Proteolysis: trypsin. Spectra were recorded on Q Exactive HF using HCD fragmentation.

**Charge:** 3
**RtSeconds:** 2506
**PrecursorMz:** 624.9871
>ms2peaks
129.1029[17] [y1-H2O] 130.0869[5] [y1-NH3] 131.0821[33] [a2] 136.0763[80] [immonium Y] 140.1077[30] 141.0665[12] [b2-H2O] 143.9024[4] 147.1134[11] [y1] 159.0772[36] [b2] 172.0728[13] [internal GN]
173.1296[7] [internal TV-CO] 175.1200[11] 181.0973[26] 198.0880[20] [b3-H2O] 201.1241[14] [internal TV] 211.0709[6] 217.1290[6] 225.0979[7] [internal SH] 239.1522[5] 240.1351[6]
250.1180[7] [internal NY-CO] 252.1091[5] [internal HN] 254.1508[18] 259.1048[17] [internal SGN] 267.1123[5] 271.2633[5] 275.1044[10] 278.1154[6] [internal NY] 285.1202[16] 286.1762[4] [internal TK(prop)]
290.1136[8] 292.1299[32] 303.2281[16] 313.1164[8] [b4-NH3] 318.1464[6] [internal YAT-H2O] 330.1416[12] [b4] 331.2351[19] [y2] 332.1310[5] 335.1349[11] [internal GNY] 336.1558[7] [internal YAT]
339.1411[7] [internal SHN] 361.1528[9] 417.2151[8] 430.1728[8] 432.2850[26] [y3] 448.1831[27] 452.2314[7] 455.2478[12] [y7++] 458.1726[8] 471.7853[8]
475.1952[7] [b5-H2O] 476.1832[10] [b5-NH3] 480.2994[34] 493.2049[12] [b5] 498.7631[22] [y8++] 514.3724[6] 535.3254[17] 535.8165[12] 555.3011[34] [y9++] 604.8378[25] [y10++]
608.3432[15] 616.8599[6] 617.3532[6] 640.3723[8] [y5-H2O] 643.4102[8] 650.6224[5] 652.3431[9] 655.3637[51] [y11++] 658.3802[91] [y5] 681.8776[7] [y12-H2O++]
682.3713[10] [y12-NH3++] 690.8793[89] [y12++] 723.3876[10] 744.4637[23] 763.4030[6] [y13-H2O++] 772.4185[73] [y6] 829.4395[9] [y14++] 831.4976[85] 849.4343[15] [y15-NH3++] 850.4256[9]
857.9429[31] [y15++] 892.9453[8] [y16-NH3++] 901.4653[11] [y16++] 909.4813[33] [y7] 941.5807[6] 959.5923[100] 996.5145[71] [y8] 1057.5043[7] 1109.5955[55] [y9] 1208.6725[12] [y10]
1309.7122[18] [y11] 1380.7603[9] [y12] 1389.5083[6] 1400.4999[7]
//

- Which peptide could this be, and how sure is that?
  ASGNYATVISHNPETK(prop)K [fairly high, 90%]

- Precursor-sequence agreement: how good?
  m/z (calc) = 624.9865; error = +0.9 ppm.

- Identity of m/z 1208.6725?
  The ion at m/z 1208.6725 is y10, corresponding to the last 10 residues (VISHNPETKK), charge 1+.

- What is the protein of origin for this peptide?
  Large ribosomal subunit protein uL2 (RPL8, P62917), residues 129 to 145.